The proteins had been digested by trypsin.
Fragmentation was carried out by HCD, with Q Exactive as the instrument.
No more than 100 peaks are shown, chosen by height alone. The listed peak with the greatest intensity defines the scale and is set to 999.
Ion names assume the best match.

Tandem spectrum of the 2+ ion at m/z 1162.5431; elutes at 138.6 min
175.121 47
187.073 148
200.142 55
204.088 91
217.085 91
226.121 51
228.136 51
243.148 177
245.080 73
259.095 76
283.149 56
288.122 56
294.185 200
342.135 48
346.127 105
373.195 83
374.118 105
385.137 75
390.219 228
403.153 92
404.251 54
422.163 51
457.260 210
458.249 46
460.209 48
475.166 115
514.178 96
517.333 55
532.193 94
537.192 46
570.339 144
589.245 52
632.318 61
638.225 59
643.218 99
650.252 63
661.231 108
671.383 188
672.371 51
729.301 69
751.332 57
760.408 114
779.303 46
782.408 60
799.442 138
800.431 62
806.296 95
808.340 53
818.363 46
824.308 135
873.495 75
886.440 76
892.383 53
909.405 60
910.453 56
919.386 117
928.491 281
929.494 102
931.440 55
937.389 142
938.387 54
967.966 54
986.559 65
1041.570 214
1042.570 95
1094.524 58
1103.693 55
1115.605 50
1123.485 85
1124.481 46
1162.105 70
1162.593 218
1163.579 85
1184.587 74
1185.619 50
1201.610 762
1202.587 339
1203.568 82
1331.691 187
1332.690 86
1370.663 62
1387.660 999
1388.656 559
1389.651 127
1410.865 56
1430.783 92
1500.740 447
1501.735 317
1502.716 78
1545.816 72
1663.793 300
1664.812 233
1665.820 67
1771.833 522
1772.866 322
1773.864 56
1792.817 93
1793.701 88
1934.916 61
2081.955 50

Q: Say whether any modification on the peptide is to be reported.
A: Yes, namely carbamidomethylation on C10.

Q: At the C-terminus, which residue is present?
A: The residue is lysine (K).

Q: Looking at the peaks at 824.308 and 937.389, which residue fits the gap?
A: With a residue mass of 113.084, leucine or isoleucine (L/I) matches the gap of 113.081.

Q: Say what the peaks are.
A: 294.185 y2 +FK, 570.339 y4 +LY, 671.383 y5 +T, 799.442 y6 +Q, 928.491 y7 +E, 1041.570 y8 +I, 1201.610 y9 +C(cam), 1387.660 y10 +W, 1500.740 y11 +L, 1663.793 y12 +Y, 187.073 b2 +GE, 288.122 b3 +T, 403.153 b4 +D, 532.193 b5 +E, 661.231 b6 +E, 824.308 b7 +Y, 937.389 b8 +L, 1123.485 b9 +W, 782.408 y6-NH3, 910.453 y7-H2O, 1184.587 y9-NH3, 1370.663 y10-NH3, 385.137 b4-H2O, 514.178 b5-H2O, 643.218 b6-H2O, 806.296 b7-H2O, 919.386 b8-H2O, 217.085 internal TD, 245.080 internal DE, 259.095 internal EE, 346.127 internal ETD, 460.209 internal LWC(cam), 537.192 internal DEEY, 929.494 y7 M+1, 938.387 b8 M+1, 1042.570 y8 M+1, 1124.481 b9 M+1, 1388.656 y10 M+1, 1389.651 y10 M+2, 1501.735 y11 M+1

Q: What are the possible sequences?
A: GETDEEYLWC(cam)IEQTLYFK (99%)

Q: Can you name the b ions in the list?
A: b2, b3, b4, b5, b6, b7, b8 and b9.